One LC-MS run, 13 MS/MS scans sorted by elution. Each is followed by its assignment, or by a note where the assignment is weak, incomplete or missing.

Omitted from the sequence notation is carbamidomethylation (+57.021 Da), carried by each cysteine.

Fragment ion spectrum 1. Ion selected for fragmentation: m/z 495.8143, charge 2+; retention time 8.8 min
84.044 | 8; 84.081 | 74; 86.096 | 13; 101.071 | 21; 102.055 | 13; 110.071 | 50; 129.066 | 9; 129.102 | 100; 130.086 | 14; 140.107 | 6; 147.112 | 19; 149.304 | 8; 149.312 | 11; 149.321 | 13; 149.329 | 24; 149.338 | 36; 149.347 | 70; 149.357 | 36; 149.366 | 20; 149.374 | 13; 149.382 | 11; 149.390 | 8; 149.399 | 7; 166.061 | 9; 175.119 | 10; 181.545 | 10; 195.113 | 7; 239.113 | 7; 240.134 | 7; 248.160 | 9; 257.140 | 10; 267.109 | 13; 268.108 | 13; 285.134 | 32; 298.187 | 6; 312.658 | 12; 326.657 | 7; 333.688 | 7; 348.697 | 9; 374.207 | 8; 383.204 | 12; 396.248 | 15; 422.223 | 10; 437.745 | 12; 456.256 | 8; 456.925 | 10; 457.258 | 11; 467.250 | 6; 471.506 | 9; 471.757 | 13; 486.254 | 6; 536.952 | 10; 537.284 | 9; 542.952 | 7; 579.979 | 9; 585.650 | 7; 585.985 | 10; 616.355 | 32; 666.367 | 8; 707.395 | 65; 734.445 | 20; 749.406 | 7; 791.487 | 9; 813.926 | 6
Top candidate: unknown
Neutral mass: 989.614 Da

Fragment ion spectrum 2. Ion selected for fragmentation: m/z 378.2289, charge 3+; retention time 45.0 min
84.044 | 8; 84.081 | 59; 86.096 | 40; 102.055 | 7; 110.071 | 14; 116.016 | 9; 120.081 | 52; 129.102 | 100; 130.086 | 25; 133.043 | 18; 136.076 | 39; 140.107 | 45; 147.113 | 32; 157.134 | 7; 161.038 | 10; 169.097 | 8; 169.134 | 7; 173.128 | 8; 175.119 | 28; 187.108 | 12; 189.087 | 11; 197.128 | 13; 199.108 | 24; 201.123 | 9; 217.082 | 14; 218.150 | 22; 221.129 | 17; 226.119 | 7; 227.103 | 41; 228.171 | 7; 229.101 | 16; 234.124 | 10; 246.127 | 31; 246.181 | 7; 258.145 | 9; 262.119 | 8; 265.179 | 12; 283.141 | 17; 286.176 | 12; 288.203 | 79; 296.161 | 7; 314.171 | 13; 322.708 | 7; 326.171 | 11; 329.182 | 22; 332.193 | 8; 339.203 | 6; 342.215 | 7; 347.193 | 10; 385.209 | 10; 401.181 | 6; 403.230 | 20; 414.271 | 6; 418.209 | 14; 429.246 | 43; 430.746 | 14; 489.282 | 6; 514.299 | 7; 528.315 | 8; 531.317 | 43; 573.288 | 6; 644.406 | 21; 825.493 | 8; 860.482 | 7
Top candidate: VKNFLK[Propionyl]EAK (90%)
Modifications: propionylation on K6; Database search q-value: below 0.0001; Neutral mass: 1131.665 Da; Order not fixed by the main ion series: V1-K2
Fragment ions: 129.10 [y1-H2O]; 84.08 [imm. K-NH3]; 120.08 [imm. F]; 531.32 [y4]; 86.10 [imm. L/I]; 147.11 [y1]; 130.09 [y1-NH3]; 218.15 [y2]; 329.18 [y3-H2O]; 385.21 [internal K[Propionyl]EA]; 347.19 [y3]; 201.12 [y2-NH3]; 84.04 [imm. E-H2O]; 102.06 [imm. E]; 342.22 [b3]; 228.17 [b2]; 489.28 [b4]

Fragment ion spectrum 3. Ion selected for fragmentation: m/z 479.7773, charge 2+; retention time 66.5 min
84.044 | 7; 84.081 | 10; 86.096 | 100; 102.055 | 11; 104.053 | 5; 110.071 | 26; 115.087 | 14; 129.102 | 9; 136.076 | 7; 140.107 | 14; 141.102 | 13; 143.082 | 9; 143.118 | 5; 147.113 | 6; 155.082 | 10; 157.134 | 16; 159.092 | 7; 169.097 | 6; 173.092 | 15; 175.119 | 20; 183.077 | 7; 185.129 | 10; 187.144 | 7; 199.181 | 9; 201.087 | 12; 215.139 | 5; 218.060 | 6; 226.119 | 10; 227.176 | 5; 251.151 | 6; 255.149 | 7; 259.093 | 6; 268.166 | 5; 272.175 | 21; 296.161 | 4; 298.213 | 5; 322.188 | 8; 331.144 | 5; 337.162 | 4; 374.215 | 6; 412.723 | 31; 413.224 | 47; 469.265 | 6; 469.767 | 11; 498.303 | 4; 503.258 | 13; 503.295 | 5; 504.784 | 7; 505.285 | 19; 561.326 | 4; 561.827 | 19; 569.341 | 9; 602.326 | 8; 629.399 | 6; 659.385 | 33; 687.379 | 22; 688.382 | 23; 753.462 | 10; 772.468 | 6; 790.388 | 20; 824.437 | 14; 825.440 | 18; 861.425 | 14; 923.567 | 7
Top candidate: WIGVGK[Propionyl]SR (65%)
Neutral mass: 957.540 Da
Fragment ions: 86.10 [imm. L/I]; 659.39 [y6]; 272.18 [a2]; 175.12 [y1]; 159.09 [imm. W]; 772.47 [y7]; 503.30 [y4]

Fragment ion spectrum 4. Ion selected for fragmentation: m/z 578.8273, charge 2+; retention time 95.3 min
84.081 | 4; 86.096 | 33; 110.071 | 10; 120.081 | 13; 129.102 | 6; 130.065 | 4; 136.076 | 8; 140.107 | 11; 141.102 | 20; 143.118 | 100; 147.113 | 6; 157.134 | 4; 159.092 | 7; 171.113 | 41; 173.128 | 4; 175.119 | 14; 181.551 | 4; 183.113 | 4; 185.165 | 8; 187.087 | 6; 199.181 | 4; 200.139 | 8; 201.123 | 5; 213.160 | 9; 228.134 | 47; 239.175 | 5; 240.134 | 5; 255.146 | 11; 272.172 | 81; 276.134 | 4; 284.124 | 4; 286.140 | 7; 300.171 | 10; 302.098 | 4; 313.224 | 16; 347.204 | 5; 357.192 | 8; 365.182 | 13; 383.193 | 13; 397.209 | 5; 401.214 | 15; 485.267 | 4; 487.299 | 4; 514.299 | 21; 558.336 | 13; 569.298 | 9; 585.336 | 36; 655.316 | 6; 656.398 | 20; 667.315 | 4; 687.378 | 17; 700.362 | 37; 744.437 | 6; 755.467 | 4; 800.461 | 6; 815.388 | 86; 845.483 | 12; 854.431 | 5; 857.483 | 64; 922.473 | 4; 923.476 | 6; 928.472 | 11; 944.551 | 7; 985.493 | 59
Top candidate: LWGLEAQK[Propionyl]R (90%)
Modifications: propionylation on K8; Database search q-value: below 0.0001; Neutral mass: 1155.640 Da; Order not fixed by the main ion series: L1-W2, Q7-K8
Fragment ions: 272.17 [a2]; 857.48 [y7]; 86.10 [imm. L/I]; 687.38 [y5]; 175.12 [y1]; 558.34 [y4]; 300.17 [b2]; 357.19 [b3]; 159.09 [imm. W]; 800.46 [y6]; 487.30 [y3]

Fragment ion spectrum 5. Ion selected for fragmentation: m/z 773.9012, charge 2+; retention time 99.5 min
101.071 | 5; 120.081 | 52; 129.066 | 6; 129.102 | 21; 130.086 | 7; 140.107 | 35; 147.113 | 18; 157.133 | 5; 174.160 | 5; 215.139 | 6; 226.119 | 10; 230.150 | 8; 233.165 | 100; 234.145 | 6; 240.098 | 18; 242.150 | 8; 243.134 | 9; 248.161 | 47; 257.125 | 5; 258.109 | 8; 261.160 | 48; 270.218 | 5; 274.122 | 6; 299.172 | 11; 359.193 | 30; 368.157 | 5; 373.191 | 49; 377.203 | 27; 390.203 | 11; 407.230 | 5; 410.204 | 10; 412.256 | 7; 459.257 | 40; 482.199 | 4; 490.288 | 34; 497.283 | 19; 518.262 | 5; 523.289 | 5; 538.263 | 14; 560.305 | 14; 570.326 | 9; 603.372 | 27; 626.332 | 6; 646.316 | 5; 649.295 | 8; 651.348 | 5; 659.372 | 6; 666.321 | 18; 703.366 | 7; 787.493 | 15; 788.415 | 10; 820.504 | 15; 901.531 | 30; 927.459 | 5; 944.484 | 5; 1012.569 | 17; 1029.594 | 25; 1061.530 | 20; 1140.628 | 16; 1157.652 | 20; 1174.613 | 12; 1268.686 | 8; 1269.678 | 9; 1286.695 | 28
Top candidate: MGK[Propionyl]LCIEVTPQSK (90%)
Modifications: propionylation on K3; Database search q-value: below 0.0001; Neutral mass: 1545.788 Da; Order not fixed by the main ion series: M1-K3, C5-I6, P10-Q11
Fragment ions: 373.19 [b3]; 459.26 [y4]; 129.10 [y1-H2O]; 1061.53 [y9]; 147.11 [y1]; 560.31 [y5]; 1174.61 [y10]; 788.42 [y7]; 130.09 [y1-NH3]; 234.15 [y2]; 659.37 [y6]; 101.07 [imm. Q]

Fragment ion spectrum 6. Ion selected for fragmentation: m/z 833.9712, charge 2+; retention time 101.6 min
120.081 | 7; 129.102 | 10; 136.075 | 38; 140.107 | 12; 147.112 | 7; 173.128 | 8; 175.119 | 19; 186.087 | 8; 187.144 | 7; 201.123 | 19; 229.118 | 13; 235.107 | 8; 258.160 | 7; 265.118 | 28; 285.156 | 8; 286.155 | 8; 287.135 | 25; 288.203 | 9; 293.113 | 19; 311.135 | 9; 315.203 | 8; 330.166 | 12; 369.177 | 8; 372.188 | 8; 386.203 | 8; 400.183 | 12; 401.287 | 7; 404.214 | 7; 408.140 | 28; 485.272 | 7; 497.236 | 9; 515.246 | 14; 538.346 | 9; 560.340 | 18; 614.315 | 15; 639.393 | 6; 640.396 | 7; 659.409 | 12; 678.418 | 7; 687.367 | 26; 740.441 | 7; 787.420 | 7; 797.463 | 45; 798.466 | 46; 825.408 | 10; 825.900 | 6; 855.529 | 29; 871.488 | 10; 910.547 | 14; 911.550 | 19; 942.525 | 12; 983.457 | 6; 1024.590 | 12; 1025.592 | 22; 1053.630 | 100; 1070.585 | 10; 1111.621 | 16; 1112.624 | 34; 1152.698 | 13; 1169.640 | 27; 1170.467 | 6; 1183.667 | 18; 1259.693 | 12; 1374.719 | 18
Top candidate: DLTGQVPTPVVK[Propionyl]QTK (90%)
Modifications: propionylation on K12; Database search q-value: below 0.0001; Neutral mass: 1665.928 Da; Order not fixed by the main ion series: D1-L2, G4-Q5, P7-T8, P9-V10, K12-T14
Fragment ions: 1053.63 [y9]; 855.53 [y7]; 287.14 [internal TGQ]; 201.12 [a2]; 560.34 [y4]; 614.32 [b6]; 515.25 [b5]; 229.12 [b2]; 1152.70 [y10]; 330.17 [b3]; 659.41 [y5]; 129.10 [y1-H2O]; 497.24 [b5-H2O]; 369.18 [b4-H2O]; 285.16 [internal GQV]; 386.20 [internal TGQV]; 147.11 [y1]; 678.42 [internal PTPVVK[Propionyl]]

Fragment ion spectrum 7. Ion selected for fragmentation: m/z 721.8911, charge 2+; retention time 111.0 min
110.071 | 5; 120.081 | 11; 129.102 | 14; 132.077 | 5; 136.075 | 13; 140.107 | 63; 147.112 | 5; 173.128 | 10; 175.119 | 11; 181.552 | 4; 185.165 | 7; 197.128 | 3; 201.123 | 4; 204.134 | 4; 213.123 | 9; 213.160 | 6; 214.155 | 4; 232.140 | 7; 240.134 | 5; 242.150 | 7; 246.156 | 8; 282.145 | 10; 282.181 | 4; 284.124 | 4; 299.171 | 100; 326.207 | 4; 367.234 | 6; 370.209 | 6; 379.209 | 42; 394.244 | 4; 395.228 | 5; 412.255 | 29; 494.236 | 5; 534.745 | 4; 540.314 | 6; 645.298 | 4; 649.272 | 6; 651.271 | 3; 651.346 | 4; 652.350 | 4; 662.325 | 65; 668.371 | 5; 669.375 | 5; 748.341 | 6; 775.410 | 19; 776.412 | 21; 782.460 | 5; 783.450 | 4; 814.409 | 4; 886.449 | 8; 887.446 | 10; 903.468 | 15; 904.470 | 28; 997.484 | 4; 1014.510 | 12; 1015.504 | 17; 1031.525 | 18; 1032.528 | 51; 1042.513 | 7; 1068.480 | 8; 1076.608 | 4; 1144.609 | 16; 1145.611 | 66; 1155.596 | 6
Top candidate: NK[Propionyl]LQQLPADFGR (90%)
Modifications: propionylation on K2; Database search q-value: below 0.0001; Neutral mass: 1441.768 Da; Order not fixed by the main ion series: N1-K2, P7-A8
Fragment ions: 299.17 [b2]; 662.33 [y6]; 379.21 [y3]; 412.26 [b3]; 775.41 [y7]; 1031.53 [y9]; 1144.61 [y10]; 903.47 [y8]; 175.12 [y1]; 120.08 [imm. F]; 282.15 [b2-NH3]; 886.45 [y8-NH3]; 242.15 [internal LQ]; 232.14 [y2]; 540.31 [b4]; 370.21 [internal LQQ]; 494.24 [y4]; 668.37 [b5]; 395.23 [b3-NH3]; 214.16 [internal LQ-CO]; 284.12 [internal PAD]; 645.30 [y6-NH3]; 651.35 [b5-NH3]; 282.18 [internal LPA]; 394.24 [b3-H2O]

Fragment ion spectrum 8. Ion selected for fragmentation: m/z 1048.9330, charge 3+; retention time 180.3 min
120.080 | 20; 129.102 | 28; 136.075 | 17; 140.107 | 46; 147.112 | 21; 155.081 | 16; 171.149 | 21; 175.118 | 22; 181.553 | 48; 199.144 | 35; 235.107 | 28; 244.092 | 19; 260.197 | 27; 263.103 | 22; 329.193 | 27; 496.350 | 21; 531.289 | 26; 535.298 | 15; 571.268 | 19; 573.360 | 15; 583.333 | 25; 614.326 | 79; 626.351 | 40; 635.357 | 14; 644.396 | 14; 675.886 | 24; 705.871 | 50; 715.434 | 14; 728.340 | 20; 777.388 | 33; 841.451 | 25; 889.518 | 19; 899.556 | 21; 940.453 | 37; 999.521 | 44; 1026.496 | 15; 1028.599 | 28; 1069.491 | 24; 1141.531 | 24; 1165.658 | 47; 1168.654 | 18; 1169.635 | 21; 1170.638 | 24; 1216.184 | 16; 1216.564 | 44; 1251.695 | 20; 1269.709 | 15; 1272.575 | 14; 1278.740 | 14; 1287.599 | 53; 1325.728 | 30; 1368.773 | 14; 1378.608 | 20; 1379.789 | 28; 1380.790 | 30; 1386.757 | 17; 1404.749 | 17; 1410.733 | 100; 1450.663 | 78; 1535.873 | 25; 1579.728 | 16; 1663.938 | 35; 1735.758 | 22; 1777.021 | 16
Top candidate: VVLK[Propionyl]SKDDQVTVIGAGVTLHEALAAAELLK (80%); else VVLKSK[Propionyl]DDQVTVIGAGVTLHEALAAAELLK (5%)
Neutral mass: 3143.777 Da
Fragment ions (best match): 1165.66 [y11]; 626.35 [b11-H2O(2+)]; 199.14 [b2]; 1663.94 [y17]; 1380.79 [y13+i]; 1379.79 [y13]; 129.10 [y1-H2O]; 1028.60 [y10]; 260.20 [y2]; 1535.87 [y15]; 583.33 [y11(2+)]; 675.89 [b12-H2O(2+)]; 171.15 [a2]; 899.56 [y9]; 496.35 [b4]; 147.11 [y1]; 1251.70 [b11-H2O]; 1168.65 [b10]; 1386.76 [b27(2+)]; 1777.02 [y18]; 535.30 [b9(2+)]; 1269.71 [b11]; 573.36 [y5]; 635.36 [b11(2+)]; 644.40 [y6]; 1278.74 [y12]; 1368.77 [b12]; 715.43 [y7]

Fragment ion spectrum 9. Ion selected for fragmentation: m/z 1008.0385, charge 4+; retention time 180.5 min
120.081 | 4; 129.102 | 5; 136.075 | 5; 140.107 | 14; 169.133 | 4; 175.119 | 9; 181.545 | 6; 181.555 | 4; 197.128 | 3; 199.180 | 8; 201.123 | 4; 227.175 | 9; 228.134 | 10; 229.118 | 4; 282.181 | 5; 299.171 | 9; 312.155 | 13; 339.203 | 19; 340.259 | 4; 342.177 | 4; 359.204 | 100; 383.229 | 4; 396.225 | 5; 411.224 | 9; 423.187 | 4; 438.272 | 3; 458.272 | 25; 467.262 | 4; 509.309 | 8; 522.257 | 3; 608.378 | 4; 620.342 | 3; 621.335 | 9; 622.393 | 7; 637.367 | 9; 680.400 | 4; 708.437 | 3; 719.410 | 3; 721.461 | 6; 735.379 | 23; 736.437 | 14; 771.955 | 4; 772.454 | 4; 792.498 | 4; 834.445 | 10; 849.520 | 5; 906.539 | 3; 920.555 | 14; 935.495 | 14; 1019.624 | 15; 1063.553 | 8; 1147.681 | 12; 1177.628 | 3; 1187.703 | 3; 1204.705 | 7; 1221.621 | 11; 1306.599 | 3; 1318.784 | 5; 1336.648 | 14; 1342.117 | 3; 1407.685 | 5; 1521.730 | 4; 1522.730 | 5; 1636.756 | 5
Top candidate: AGVAPLQVK[Propionyl]VQGPK[Propionyl]GLVEPVDVVDNADGTQTVNYVPSR (90%)
Modifications: propionylation on K9 and propionylation on K14; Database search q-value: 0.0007; Neutral mass: 4028.125 Da; Order not fixed by the main ion series: A1-V3, P13-G15, L16-V23, G28-T29, P36-S37
Fragment ions: 359.20 [y3]; 458.27 [y4]; 735.38 [y6]; 339.20 [internal PLQ]; 1019.62 [b10]; 935.50 [y8]; 736.44 [b8]; 920.56 [b9]; 1336.65 [y12]; 312.16 [internal PVD]; 1147.68 [b11]; 1221.62 [y11]; 228.13 [b3]; 834.45 [y7]; 411.22 [internal PVDV]; 621.34 [y5]; 175.12 [y1]; 637.37 [b7]; 299.17 [b4]; 509.31 [b6]; 1063.55 [y9]; 1204.71 [b12]; 622.39 [internal PLQVK[Propionyl]]; 721.46 [internal PLQVK[Propionyl]V]; 282.18 [internal PK[Propionyl]]; 1636.76 [y15]; 396.23 [b5]; 1407.69 [y13]; 136.08 [imm. Y]; 1522.73 [y14+i]; 229.12 [internal VE]; 342.18 [y3-NH3]; 1521.73 [y14]; 169.13 [internal PV-CO]; 772.45 [b15(2+)+i]; 771.96 [b15(2+)]; 680.40 [internal PK[Propionyl]GLVE]; 467.26 [internal QGPK[Propionyl]]; 201.12 [internal TV]; 620.34 [b7-NH3]; 719.41 [b8-NH3]; 197.13 [internal PV]; 438.27 [internal PLQV]; 708.44 [a8]

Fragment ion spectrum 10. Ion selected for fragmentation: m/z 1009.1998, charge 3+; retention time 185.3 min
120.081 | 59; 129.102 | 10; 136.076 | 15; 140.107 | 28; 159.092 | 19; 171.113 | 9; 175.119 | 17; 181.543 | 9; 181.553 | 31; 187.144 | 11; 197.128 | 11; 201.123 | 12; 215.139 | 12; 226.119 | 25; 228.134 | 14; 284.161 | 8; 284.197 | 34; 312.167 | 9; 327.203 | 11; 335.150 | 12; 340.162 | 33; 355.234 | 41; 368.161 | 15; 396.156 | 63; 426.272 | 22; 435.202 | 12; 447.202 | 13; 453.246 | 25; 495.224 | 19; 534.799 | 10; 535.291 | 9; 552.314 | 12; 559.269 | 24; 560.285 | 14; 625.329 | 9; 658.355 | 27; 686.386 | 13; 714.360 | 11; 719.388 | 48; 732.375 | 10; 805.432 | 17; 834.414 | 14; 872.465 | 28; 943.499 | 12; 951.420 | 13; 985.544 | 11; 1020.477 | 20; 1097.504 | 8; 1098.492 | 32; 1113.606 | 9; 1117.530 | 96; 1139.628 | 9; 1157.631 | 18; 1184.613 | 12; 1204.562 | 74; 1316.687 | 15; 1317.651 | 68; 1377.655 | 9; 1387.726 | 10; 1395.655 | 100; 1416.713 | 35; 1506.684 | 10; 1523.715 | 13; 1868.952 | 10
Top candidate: VK[Propionyl]AAPYWITAPQNLVLSPGEDGTLICR (90%)
Modifications: propionylation on K2; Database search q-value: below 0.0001; Neutral mass: 3024.578 Da; Order not fixed by the main ion series: V1-K2, P5-Y6, T9-A10, P11-L14, G19-E20, G22-I25
Fragment ions: 1117.53 [y10]; 1204.56 [y11]; 1317.65 [y12]; 719.39 [y6]; 355.23 [b3]; 1416.71 [y13]; 284.20 [b2]; 340.16 [internal PQN]; 872.47 [b7]; 226.12 [internal PQ]; 453.25 [internal PQNL]; 559.27 [y10(2+)]; 426.27 [b4]; 1020.48 [y9]; 159.09 [imm. W]; 1157.63 [b10]; 175.12 [y1]; 136.08 [imm. Y]; 228.13 [internal NL]; 834.41 [y7]; 560.29 [internal PYWI]; 686.39 [b6]; 447.20 [internal PYW]; 552.31 [internal PQNLV]; 215.14 [internal IT]; 201.12 [internal LS]; 335.15 [y2]; 187.14 [internal IT-CO]; 197.13 [internal IT-H2O]; 985.54 [b8]; 327.20 [internal K[Propionyl]AA]; 534.80 [b9-H2O(2+)]; 1868.95 [y17]; 732.38 [internal PYWITA]; 535.29 [b9-NH3(2+)]; 1139.63 [b10-H2O]

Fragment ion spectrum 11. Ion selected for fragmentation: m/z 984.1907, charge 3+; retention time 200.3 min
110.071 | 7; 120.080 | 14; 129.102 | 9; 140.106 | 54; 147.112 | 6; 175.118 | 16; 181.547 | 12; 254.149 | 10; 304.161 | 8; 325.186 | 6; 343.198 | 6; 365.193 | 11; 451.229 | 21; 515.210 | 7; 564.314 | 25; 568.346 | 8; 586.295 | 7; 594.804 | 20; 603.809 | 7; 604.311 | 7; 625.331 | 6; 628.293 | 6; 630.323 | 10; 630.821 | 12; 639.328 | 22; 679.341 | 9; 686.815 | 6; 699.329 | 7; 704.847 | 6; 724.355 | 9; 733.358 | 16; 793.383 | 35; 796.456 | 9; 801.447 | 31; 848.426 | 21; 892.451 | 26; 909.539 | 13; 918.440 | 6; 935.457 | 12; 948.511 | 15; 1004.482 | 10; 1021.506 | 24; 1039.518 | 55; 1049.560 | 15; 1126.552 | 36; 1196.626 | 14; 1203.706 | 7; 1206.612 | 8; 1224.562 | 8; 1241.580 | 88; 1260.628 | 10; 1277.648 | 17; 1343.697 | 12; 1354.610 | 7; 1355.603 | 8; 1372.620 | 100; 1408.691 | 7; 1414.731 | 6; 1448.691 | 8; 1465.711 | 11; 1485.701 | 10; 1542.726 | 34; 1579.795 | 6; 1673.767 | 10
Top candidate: IAQK[Propionyl]ALDLPSSGEGLAFFTFPNIASATK (40%)
Neutral mass: 2949.550 Da
Fragment ions: 1126.55 [y22-H2O(2+)]; 801.45 [y8]; 1021.51 [y20(2+)]; 948.51 [y9]; 1049.56 [y10]; 1196.63 [y11]; 120.08 [imm. F]; 909.54 [b8]; 1343.70 [y12]; 796.46 [b7]; 129.10 [y1-H2O]; 568.35 [b5]; 515.21 [internal PSSGEG]; 343.20 [internal IASA]; 1414.73 [y13]; 147.11 [y1]; 325.19 [internal PNI]

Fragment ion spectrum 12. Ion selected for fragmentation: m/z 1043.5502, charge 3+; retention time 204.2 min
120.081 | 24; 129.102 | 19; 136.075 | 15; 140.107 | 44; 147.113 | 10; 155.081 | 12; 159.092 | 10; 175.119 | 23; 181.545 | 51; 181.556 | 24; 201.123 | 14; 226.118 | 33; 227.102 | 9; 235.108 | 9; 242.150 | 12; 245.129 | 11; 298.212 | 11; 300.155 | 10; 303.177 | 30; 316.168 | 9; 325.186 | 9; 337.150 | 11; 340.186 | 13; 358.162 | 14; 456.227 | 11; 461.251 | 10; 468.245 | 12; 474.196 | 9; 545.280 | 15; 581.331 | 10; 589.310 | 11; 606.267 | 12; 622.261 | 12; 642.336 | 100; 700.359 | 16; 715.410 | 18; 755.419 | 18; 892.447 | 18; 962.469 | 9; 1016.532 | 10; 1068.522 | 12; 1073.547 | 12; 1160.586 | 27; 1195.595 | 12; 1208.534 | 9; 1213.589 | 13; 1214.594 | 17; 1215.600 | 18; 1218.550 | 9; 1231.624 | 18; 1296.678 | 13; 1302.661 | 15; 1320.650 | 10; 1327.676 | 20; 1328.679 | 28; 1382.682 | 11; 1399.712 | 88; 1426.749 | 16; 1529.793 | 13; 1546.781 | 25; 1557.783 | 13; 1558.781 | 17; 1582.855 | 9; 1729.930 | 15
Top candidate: GTK[Propionyl]PFKPLEQLMGVFPAASGNFLPPSWR (30%); else GTKPFK[Propionyl]PLEQLMGVFPAASGNFLPPSWR (5%)
Neutral mass: 3127.629 Da
Fragment ions (best match): 642.34 [y5]; 1399.71 [y13]; 1160.59 [y10]; 1546.78 [y14]; 120.08 [imm. F]; 175.12 [y1]; 1231.62 [y11]; 1215.60 [y11-NH3+i]; 755.42 [y6]; 715.41 [b6]; 1214.59 [y11-NH3]; 700.36 [y13(2+)]; 545.28 [y4]; 1302.66 [y12]; 1729.93 [b15]; 340.19 [internal PLE]; 1073.55 [y9]; 468.25 [internal PLEQ]; 242.15 [internal QL]; 1382.68 [y13-NH3]; 245.13 [internal PF]; 581.33 [internal PLEQL]; 1016.53 [y8]; 159.09 [imm. W]; 316.17 [internal FPA]; 1582.86 [b14]; 325.19 [b3-H2O]

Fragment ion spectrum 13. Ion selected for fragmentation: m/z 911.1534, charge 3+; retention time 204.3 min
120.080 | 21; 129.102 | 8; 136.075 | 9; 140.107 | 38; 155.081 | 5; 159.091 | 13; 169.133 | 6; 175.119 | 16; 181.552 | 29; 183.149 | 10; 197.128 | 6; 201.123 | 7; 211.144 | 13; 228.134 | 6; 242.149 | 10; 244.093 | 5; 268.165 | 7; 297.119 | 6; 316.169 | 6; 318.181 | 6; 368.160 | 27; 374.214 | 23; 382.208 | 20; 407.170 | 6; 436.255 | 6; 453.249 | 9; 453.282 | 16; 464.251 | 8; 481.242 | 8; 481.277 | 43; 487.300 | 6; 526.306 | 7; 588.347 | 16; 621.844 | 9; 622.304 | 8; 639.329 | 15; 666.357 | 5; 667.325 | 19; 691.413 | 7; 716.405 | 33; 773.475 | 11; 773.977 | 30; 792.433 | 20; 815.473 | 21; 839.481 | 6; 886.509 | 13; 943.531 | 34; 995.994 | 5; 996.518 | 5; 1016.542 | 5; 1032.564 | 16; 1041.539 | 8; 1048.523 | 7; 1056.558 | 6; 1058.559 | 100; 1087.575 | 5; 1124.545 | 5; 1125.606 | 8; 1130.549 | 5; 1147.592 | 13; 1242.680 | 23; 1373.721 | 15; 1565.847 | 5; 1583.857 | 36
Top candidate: YGFLWPGLNVPLMK[Propionyl]N[Deamidated]GAVQTIAQR with an M+1 precursor (90%)
Modifications: propionylation on K14 and deamidation on N15; Neutral mass: 2730.438 Da (M+1 peak); Order not fixed by the main ion series: Y1-F3, P6-N9, P11-L12, A22-Q23
Fragment ions: 1058.56 [y10]; 481.28 [internal PGLNV]; 1583.86 [y14]; 943.53 [y9]; 716.41 [y6]; 368.16 [b3]; 374.21 [y3]; 1242.68 [y11]; 815.47 [y7]; 120.08 [imm. F]; 382.21 [internal PGLN]; 792.43 [y14(2+)]; 667.33 [b5]; 588.35 [y5]; 175.12 [y1]; 1032.56 [y19(2+)]; 1373.72 [y12]; 639.33 [a5]; 886.51 [y8]; 1147.59 [b10]; 159.09 [imm. W]; 211.14 [internal PL]; 183.15 [internal PL-CO]; 621.84 [y11(2+)]; 453.25 [a4]; 136.08 [imm. Y]; 1125.61 [y20(2+)]; 1041.54 [y10-NH3]; 481.24 [b4]; 1048.52 [b9]; 268.17 [internal PGL]; 526.31 [internal PLMK[Propionyl]]; 316.17 [internal MK[Propionyl]]; 169.13 [internal VP-CO]; 487.30 [y4]; 197.13 [internal VP]; 228.13 [internal LN]; 318.18 [internal GFL]; 155.08 [internal PG]; 1565.85 [y14-H2O]; 244.09 [internal N[Deamidated]GA]

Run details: Species in the dataset: Escherichia coli and Homo sapiens. Experimental condition: strain: A549; material: cells; treatment: no fixation; dose: 1 mM labeling reagent; time: 30 min labeling; medium: Ham's F-12K with 10% FBS. Protease: trypsin. Mass spectrometer Orbitrap Eclipse, fragmentation HCD.